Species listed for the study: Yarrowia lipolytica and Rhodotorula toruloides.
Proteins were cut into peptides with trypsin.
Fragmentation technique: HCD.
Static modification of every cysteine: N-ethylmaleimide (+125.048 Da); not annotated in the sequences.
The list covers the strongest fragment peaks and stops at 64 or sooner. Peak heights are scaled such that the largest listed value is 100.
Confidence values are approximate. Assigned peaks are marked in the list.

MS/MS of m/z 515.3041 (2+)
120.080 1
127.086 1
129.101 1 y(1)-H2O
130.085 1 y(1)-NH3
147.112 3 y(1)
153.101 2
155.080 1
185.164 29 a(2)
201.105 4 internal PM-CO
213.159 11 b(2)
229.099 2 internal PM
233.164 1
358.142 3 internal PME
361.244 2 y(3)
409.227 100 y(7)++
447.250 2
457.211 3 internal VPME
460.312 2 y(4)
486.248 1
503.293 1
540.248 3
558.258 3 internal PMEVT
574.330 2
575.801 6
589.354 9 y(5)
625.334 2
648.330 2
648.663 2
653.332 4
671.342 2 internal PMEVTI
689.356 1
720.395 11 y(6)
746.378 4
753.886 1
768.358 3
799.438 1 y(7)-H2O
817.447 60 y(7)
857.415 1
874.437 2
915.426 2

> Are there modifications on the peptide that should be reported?
No.

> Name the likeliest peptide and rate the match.
IVPMEVTIK
Estimated confidence: 99%

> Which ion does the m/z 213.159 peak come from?
Assignment for m/z 213.159: b(2), i.e. the first 2 residues (IV), charge 1+.